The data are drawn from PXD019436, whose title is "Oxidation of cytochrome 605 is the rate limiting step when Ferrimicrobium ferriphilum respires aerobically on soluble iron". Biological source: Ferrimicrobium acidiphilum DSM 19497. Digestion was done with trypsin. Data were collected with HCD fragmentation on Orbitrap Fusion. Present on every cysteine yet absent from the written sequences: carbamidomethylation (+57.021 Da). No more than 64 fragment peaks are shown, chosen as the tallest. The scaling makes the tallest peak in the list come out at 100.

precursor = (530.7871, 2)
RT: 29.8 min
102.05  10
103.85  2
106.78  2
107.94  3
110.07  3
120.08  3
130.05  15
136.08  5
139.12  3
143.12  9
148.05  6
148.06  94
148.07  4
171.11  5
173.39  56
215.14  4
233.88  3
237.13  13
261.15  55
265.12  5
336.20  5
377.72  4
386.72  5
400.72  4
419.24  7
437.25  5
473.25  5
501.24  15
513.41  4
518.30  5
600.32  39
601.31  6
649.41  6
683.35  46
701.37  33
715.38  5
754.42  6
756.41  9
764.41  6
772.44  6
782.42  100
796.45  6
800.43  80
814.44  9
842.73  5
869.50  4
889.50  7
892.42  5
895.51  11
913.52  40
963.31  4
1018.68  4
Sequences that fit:
1. TYVHVTVLE (confidence 99%)
Modified residues: none; Monoisotopic mass: 1059.5601 Da; Cleavages seen: 6 of 8; Source protein: Uncharacterized protein (FEAC_24950, A0A0D8FU75); Location: 90-98; Organism: Ferrimicrobium acidiphilum; Precursor neutral mass: 1059.560 Da
Interpreted peaks: E immonium (102.05) | H immonium (110.07) | y1-H2O (130.05) | Y immonium (136.08) | y1 (148.06) | a2 (237.13) | y2 (261.15) | b2 (265.12) | internal VHV (336.20) | b7^2+ (400.72) | internal VHVT (437.25) | a4 (473.25) | b4 (501.24) | b5 (600.32) | b6-H2O (683.35) | b6 (701.37) | b7-H2O (782.42) | b7 (800.43) | b8-H2O (895.51) | b8 (913.52)